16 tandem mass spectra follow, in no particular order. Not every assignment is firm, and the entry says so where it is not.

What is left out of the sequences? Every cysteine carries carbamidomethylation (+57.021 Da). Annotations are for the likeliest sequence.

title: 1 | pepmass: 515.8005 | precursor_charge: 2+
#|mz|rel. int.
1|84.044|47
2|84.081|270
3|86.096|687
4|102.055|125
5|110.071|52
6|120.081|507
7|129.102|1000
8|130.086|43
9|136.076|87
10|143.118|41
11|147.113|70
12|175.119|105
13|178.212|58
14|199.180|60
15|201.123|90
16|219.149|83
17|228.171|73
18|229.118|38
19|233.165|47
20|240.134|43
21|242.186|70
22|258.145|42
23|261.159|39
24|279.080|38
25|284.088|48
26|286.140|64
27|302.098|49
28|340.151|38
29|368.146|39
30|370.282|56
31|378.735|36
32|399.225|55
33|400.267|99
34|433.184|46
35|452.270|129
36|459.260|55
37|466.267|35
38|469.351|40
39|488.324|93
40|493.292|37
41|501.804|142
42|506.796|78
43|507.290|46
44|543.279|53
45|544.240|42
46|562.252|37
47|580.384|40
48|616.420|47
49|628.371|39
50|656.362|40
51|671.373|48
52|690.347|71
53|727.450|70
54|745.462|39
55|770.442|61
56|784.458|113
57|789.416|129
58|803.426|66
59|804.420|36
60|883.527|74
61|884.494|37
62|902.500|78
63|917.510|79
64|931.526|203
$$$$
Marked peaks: 147.113: y1; 789.416: y7; 902.500: y8; 242.186: b2; 671.373: b6; 884.494: b8; 129.102: y1-H2O; 130.086: y1-NH3; 228.171: y2-H2O; 543.279: y5-H2O; 656.362: y6-H2O; 506.796: prec-H2O 2+; 507.290: prec-NH3 2+; 84.081: K-NH3 immonium; 86.096: L/I immonium
Likeliest peptide: KIN[Deamidated]LSNNVK
Confidence in the match: 60%
Not ruled out: KINLSN[Deamidated]NVK, probability 40%
The fragments leave the site open.

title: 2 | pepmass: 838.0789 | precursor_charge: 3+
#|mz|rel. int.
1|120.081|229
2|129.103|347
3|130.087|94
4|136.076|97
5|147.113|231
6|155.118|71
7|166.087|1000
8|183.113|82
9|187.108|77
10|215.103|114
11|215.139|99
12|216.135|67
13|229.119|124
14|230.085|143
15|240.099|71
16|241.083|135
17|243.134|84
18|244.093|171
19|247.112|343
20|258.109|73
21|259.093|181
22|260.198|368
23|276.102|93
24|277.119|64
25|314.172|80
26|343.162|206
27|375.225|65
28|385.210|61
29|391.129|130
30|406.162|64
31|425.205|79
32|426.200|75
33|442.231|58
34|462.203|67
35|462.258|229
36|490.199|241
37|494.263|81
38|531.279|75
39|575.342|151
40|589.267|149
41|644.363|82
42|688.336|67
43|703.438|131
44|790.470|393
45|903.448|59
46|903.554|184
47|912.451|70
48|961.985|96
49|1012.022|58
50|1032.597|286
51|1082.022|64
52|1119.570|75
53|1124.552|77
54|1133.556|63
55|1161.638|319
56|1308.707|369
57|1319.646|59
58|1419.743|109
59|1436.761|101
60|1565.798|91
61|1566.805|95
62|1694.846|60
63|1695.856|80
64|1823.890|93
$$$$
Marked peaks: 147.113: y1; 260.198: y2; 375.225: y3; 462.258: y4; 575.342: y5; 703.438: y6; 790.470: y7; 903.554: y8; 1032.597: y9; 1161.638: y10; 1308.707: y11; 1436.761: y12; 1565.798: y13; 1694.846: y14; 1823.890: y15; 912.451: y15 2+; 961.985: y16 2+; 247.112: b2; 490.199: b4; 589.267: b5; 688.336: b6; 129.103: y1-H2O; 130.087: y1-NH3; 1419.743: y12-NH3; 903.448: y15-H2O 2+; 1124.552: y19-NH3 2+; 183.113: b2-CH4SO; 426.200: b4-CH4SO; 462.203: a4; 187.108: internal DV-CO; 215.103: internal DV; 215.139: internal EI-CO; 216.135: internal SK; 229.119: internal VE; 240.099: internal EQ-H2O; 241.083: internal EE-H2O; 243.134: internal EI; 244.093: internal QD; 258.109: internal EQ; 259.093: internal EE; 276.102: internal M[Oxidation]Q; 277.119: internal FE; 314.172: internal DVV; 343.162: internal QDV; 391.129: internal M[Oxidation]QD; 406.162: internal FEE; 442.231: internal QDVV; 120.081: F immonium; 1566.805: y13 isotope; 1695.856: y14 isotope
Likeliest peptide: VM[Oxidation]QDVVEEEQFEEISKISDLK via the M+1 peak
Confidence in the match: 99%
Molecular formula: C108H175N25O41S; Theoretical neutral mass: 2510.2098 Da; Share of listed intensity explained: 78%; Cleavages seen: 18 of 20

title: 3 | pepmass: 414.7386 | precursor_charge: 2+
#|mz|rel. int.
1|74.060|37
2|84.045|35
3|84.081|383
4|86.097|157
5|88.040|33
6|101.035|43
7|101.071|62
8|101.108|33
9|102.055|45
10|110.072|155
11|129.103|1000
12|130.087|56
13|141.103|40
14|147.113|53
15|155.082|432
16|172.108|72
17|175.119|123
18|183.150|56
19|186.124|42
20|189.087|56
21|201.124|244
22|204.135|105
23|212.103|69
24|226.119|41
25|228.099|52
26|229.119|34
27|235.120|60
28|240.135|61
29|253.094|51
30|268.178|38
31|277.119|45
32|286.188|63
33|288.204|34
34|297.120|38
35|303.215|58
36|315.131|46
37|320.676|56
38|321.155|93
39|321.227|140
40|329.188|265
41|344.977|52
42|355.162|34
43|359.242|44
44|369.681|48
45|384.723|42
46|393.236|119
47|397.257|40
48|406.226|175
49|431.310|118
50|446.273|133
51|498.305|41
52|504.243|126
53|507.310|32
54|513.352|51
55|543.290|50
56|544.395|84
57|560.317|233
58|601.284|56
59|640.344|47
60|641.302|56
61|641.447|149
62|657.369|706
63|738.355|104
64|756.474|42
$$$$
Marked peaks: nothing assigned
Likeliest peptide: no peptide assigned

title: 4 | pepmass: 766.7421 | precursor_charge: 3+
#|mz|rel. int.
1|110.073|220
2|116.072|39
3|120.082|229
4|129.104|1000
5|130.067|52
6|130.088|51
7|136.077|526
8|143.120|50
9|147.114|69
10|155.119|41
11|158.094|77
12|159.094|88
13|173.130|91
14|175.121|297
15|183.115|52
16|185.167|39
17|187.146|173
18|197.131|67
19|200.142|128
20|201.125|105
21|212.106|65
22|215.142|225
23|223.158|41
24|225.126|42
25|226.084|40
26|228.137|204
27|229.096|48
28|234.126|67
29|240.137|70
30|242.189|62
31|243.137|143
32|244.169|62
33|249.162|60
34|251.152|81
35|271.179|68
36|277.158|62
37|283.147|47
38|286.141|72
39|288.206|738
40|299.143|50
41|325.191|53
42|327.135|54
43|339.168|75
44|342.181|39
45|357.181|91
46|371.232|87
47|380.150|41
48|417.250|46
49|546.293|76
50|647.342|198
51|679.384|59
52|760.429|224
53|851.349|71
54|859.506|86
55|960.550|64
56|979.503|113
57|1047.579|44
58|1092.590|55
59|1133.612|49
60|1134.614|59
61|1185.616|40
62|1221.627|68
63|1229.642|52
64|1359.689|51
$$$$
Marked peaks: nothing assigned
Likeliest peptide: none found

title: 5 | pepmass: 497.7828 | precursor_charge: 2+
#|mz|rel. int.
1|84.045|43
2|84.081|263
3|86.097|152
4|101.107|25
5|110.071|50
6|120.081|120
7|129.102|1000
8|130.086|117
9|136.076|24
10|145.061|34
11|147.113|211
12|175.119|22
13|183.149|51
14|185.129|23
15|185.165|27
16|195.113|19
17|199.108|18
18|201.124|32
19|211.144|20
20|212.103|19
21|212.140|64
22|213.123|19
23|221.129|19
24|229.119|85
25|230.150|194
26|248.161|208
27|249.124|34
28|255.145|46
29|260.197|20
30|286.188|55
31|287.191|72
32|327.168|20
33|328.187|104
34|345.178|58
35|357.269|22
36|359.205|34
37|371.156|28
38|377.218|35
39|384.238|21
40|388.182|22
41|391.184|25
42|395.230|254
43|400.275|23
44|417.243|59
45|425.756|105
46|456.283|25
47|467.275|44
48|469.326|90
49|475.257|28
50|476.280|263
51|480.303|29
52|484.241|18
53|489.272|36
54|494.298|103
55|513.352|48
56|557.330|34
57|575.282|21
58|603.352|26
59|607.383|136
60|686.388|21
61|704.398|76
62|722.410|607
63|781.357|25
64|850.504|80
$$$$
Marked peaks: 147.113: y1; 248.161: y2; 395.230: y3; 494.298: y4; 607.383: y5; 722.410: y6; 850.504: y7; 425.756: y7 2+; 129.102: y1-H2O; 130.086: y1-NH3; 230.150: y2-H2O; 377.218: y3-H2O; 476.280: y4-H2O; 704.398: y6-H2O; 417.243: y7-NH3 2+; 201.124: internal DL-CO; 221.129: internal FT-CO; 229.119: internal DL; 249.124: internal FT; 328.187: internal DLV; 456.283: internal KDLV; 475.257: internal DLVF; 84.081: K-NH3 immonium; 86.097: L/I immonium; 101.107: K immonium; 120.081: F immonium
Likeliest peptide: [Acetyl]-TKDLVFTK via the M+1 peak
Confidence in the match: 90%
Molecular formula: C46H76N10O14; Theoretical neutral mass: 992.5542 Da; Share of listed intensity explained: 77%; Cleavages seen: 7 of 7

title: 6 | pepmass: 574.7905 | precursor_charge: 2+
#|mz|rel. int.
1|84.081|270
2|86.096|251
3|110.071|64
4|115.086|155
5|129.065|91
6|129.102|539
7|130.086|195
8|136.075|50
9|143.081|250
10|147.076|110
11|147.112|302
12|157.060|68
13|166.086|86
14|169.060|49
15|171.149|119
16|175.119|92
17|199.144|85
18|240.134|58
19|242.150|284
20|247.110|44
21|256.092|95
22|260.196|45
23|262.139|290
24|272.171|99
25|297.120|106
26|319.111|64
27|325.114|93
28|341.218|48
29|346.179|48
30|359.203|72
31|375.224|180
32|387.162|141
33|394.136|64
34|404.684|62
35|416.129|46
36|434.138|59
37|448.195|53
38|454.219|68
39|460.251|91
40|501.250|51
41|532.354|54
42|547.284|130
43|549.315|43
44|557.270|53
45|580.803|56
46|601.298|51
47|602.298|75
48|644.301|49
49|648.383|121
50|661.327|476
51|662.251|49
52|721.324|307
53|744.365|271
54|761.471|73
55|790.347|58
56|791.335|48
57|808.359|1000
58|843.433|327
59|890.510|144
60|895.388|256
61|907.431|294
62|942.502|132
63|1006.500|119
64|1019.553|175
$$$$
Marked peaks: 175.119: y1; 272.171: y2; 359.203: y3; 460.251: y4; 547.284: y5; 661.327: y6; 808.359: y7; 404.684: y7 2+; 907.431: y8; 454.219: y8 2+; 1006.500: y9; 601.298: b5; 644.301: y6-NH3; 744.365: y7-CH4SO; 790.347: y7-H2O; 791.335: y7-NH3; 843.433: y8-CH4SO; 942.502: y9-CH4SO; 346.179: internal VVM[Oxidation]; 602.298: b5 isotope
Likeliest peptide: [Acetyl]-VVVM[Oxidation]NSTSPR via the M+1 peak
Confidence in the match: 90%
Molecular formula: C47H82N14O17S; Theoretical neutral mass: 1146.5703 Da; Share of listed intensity explained: 38%; Cleavages seen: 9 of 9

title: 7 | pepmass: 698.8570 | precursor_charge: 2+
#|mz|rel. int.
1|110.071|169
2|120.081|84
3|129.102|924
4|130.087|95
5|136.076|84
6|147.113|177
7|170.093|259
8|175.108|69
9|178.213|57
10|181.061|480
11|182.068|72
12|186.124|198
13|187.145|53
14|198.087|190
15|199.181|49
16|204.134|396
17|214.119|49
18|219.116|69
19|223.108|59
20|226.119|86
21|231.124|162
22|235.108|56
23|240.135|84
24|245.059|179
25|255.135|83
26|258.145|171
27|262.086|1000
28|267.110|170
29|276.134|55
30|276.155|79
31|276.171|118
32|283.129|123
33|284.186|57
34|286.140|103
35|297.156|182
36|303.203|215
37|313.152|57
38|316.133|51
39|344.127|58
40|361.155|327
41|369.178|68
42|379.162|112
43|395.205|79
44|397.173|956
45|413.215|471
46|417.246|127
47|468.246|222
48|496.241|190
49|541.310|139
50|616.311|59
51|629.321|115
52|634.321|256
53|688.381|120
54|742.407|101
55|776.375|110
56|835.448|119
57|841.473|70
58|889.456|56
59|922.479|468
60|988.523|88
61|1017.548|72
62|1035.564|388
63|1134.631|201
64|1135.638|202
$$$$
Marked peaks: 147.113: y1; 276.155: y2; 413.215: y3; 541.310: y4; 688.381: y5; 835.448: y6; 922.479: y7; 1035.564: y8; 1134.631: y9; 262.086: b2; 361.155: b3; 129.102: y1-H2O; 130.087: y1-NH3; 258.145: y2-H2O; 395.205: y3-H2O; 1017.548: y8-H2O; 198.087: b2-CH4SO; 245.059: b2-NH3; 297.156: b3-CH4SO; 344.127: b3-NH3; 110.071: H immonium; 120.081: F immonium; 1135.638: y9 isotope
Likeliest peptide: NM[Oxidation]VISFFKHEK via the M+1 peak
Confidence in the match: 99%
Molecular formula: C64H98N16O17S; Theoretical neutral mass: 1394.7017 Da; Share of listed intensity explained: 50%; Cleavages seen: 9 of 10

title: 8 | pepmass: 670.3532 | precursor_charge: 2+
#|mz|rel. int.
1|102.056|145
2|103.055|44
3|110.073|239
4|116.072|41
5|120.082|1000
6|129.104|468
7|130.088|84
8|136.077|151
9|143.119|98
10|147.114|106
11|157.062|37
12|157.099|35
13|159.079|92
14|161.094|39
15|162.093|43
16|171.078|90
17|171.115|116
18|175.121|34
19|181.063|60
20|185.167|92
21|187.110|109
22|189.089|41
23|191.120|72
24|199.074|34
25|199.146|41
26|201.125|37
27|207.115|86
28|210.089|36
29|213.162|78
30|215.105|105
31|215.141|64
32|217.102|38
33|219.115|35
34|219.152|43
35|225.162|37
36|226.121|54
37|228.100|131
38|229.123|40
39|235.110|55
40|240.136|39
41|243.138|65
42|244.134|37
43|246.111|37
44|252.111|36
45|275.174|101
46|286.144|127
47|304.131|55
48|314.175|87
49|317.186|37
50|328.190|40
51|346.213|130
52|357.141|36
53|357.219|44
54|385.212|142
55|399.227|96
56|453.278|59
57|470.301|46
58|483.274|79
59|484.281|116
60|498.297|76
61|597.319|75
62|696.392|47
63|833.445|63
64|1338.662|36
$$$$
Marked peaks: nothing assigned
Likeliest peptide: no peptide assigned

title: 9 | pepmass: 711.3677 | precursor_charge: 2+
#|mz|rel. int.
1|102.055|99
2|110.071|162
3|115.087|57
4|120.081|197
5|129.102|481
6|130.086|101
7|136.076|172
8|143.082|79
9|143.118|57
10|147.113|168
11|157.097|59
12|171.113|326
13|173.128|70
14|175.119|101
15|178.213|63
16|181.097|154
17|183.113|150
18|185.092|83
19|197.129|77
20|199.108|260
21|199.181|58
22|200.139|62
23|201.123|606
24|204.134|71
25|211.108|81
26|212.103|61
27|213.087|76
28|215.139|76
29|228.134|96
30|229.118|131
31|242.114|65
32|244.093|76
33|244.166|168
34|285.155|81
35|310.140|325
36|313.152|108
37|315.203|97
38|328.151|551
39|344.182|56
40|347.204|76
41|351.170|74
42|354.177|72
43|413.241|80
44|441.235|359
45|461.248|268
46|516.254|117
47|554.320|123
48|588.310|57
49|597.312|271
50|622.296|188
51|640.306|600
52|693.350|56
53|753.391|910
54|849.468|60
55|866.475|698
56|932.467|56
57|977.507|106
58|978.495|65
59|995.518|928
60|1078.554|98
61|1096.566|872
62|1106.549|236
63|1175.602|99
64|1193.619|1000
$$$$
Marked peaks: nothing assigned
Likeliest peptide: no reliable match

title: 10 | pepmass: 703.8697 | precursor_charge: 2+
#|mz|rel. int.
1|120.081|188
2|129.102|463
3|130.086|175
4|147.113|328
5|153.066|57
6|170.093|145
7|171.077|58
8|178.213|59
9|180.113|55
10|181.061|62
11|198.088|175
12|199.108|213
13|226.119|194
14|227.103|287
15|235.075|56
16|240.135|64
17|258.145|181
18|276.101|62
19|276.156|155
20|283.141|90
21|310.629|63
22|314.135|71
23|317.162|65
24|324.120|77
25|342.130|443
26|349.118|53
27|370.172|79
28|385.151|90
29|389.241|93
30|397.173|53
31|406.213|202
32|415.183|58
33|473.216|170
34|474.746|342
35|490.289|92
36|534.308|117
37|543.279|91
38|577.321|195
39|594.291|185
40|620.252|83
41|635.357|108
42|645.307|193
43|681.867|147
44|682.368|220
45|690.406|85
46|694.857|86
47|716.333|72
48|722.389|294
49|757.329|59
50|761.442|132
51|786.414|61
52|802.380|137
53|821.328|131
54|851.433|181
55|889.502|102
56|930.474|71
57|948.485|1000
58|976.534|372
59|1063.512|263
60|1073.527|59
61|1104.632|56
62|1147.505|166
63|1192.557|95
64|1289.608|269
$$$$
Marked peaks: nothing assigned
Likeliest peptide: no peptide assigned

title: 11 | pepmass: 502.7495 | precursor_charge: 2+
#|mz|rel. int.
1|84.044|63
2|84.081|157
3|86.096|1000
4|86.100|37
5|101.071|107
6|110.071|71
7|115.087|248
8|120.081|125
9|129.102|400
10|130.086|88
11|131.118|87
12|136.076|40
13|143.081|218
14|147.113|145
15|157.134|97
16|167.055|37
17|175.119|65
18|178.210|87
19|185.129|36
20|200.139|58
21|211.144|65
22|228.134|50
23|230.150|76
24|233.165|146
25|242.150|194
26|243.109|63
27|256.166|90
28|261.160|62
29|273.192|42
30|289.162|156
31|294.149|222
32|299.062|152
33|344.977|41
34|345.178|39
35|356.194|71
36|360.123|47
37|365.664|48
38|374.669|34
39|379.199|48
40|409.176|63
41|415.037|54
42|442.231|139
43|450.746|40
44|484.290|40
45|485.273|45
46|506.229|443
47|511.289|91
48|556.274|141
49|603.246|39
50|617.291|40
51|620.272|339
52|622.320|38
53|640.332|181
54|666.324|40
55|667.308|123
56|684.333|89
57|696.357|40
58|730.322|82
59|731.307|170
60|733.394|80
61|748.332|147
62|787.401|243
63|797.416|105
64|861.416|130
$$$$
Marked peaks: 147.113: y1; 294.149: y2; 409.176: y3; 506.229: y4; 620.272: y5; 748.332: y6; 374.669: y6 2+; 861.416: y7; 143.081: b2; 256.166: b3; 129.102: y1-H2O; 130.086: y1-NH3; 230.150: y2-CH4SO; 345.178: y3-CH4SO; 442.231: y4-CH4SO; 556.274: y5-CH4SO; 603.246: y5-NH3; 684.333: y6-CH4SO; 730.322: y6-H2O; 731.307: y6-NH3; 365.664: y6-H2O 2+; 797.416: y7-CH4SO; 115.087: a2; 157.134: internal AL-CO; 185.129: internal AL; 242.150: internal LQ; 243.109: internal QN; 356.194: internal LQN; 360.123: internal PDM[Oxidation]; 84.044: Q-NH3 immonium; 84.081: K-NH3 immonium; 86.096: L/I immonium; 101.071: Q immonium
Likeliest peptide: AALQNPDM[Oxidation]K via the M+1 peak
Confidence in the match: 99%
Molecular formula: C41H70N12O15S; Theoretical neutral mass: 1002.4804 Da; Share of listed intensity explained: 69%; Cleavages seen: 7 of 8

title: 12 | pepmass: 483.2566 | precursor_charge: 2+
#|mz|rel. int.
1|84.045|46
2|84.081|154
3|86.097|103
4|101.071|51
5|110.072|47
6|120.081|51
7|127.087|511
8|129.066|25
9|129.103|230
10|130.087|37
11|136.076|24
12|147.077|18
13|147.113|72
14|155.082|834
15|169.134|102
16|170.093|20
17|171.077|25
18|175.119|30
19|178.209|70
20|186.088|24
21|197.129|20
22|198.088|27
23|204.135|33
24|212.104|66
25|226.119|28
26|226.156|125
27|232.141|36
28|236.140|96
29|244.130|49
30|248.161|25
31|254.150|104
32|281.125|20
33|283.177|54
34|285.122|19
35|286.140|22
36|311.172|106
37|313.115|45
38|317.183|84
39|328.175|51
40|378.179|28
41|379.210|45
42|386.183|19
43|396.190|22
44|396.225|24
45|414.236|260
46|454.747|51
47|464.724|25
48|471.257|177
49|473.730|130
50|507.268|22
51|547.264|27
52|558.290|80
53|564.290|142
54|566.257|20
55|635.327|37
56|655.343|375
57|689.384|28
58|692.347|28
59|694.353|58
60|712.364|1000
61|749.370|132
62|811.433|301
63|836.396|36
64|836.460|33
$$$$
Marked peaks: nothing assigned
Likeliest peptide: unidentified

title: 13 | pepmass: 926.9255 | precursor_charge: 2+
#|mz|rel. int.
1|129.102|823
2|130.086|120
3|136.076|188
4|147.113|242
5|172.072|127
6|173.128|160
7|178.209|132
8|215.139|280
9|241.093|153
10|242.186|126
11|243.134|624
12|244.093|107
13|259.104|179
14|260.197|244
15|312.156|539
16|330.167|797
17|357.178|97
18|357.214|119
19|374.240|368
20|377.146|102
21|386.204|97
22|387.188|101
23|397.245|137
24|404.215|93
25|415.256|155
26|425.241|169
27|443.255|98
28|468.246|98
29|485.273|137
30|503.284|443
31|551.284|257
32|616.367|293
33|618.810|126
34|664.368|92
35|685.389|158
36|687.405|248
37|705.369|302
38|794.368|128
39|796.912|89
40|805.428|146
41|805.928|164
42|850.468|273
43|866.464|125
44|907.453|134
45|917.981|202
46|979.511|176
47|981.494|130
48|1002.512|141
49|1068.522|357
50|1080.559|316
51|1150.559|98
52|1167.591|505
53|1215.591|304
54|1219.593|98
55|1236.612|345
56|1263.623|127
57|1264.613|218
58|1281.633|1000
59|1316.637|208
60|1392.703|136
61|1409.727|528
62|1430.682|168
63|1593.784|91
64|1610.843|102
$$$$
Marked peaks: 147.113: y1; 404.215: y3; 551.284: y4; 664.368: y5; 866.464: y7; 981.494: y8; 1068.522: y9; 1215.591: y10; 1316.637: y11; 1430.682: y12; 172.072: b2; 259.104: b3; 129.102: y1-H2O; 130.086: y1-NH3; 386.204: y3-H2O; 387.188: y3-NH3; 241.093: b3-H2O; 136.076: Y immonium
Likeliest peptide: GNSYNTFSDTTLFQEK via the M+1 peak
Confidence in the match: 90%
Molecular formula: C81H118N20O30; Theoretical neutral mass: 1850.8323 Da; Share of listed intensity explained: 25%; Cleavages seen: 12 of 15

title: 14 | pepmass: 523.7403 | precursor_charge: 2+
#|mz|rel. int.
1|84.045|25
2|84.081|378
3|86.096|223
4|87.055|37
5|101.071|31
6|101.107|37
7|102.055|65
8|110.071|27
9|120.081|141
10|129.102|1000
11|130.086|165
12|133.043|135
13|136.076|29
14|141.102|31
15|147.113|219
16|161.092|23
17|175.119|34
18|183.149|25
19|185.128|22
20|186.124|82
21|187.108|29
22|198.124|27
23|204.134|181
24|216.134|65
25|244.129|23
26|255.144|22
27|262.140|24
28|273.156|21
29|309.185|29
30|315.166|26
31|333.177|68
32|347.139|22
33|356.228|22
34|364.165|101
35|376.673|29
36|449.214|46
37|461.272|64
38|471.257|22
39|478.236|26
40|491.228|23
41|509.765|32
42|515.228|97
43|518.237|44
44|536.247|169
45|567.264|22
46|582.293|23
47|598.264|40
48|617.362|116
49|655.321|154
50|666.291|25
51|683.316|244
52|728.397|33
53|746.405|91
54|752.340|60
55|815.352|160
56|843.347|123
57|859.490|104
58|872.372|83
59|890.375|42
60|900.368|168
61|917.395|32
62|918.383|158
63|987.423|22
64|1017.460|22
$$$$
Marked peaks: 147.113: y1; 204.134: y2; 364.165: y3; 598.264: y5; 890.375: y7; 449.214: b3; 536.247: b4; 683.316: b5; 843.347: b6; 900.368: b7; 129.102: y1-H2O; 130.086: y1-NH3; 186.124: y2-H2O; 187.108: y2-NH3; 347.139: y3-NH3; 518.237: b4-H2O; 666.291: b5-NH3; 655.321: a5; 815.352: a6; 872.372: a7; 515.228: prec-NH3 2+; 84.045: E-H2O immonium; 84.081: K-NH3 immonium; 101.107: K immonium; 102.055: E immonium; 120.081: F immonium; 133.043: C(cam) immonium; 136.076: Y immonium
Likeliest peptide: RYESFCGK
Confidence in the match: 99%
Molecular formula: C45H67N13O14S; Theoretical neutral mass: 1045.4651 Da; Share of listed intensity explained: 71%; Cleavages seen: 6 of 7

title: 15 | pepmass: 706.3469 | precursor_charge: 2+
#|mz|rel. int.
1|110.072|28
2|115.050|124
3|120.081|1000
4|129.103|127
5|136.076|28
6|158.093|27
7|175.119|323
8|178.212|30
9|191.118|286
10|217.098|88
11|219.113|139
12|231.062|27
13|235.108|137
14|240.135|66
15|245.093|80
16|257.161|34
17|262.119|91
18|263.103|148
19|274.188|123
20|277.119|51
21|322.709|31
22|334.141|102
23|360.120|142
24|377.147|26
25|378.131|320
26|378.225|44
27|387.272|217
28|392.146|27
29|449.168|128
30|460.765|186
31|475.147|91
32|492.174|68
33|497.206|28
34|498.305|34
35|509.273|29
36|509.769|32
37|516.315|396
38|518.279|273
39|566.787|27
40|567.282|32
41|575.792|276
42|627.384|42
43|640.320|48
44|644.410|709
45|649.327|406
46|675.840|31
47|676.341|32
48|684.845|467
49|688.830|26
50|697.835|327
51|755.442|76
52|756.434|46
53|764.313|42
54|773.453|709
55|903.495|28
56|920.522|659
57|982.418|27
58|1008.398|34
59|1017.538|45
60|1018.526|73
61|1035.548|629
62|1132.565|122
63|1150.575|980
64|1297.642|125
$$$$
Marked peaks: 175.119: y1; 274.188: y2; 387.272: y3; 516.315: y4; 644.410: y5; 322.709: y5 2+; 773.453: y6; 920.522: y7; 460.765: y7 2+; 1035.548: y8; 518.279: y8 2+; 1150.575: y9; 575.792: y9 2+; 1297.642: y10; 649.327: y10 2+; 158.093: y1-NH3; 257.161: y2-NH3; 498.305: y4-H2O; 627.384: y5-NH3; 755.442: y6-H2O; 756.434: y6-NH3; 378.225: y6-H2O 2+; 903.495: y7-NH3; 1017.538: y8-H2O; 1018.526: y8-NH3; 509.273: y8-H2O 2+; 509.769: y8-NH3 2+; 1132.565: y9-H2O; 566.787: y9-H2O 2+; 567.282: y9-NH3 2+; 640.320: y10-H2O 2+; 231.062: internal DD; 235.108: internal FD-CO; 263.103: internal FD; 277.119: internal FE; 378.131: internal FDD; 392.146: internal DFE; 120.081: F immonium
Likeliest peptide: [Acetyl]-AFDDFEKEIVR via the M+1 peak
Confidence in the match: 90%
Molecular formula: C64H95N15O21; Theoretical neutral mass: 1409.6827 Da; Share of listed intensity explained: 76%; Cleavages seen: 10 of 10

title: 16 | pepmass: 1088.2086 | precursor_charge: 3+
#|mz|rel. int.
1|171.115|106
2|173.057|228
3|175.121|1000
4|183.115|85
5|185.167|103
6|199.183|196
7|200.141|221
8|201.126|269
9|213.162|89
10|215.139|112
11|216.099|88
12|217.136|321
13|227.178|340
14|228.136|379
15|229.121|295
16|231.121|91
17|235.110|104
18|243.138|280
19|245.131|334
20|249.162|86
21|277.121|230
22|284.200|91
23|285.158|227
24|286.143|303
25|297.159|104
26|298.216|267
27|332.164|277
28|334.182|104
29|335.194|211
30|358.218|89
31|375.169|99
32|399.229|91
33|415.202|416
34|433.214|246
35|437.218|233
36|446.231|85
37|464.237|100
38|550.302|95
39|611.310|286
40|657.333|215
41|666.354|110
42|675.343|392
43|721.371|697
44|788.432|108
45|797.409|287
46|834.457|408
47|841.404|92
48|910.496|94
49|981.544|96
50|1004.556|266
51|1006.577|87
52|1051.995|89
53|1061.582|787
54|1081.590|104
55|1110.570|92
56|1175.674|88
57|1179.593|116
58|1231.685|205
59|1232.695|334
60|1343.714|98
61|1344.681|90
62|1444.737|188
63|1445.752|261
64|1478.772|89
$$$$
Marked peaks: nothing assigned
Likeliest peptide: unidentified

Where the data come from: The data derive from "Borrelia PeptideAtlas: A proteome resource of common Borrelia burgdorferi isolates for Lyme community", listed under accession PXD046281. The sample analysed here came from Borreliella burgdorferi. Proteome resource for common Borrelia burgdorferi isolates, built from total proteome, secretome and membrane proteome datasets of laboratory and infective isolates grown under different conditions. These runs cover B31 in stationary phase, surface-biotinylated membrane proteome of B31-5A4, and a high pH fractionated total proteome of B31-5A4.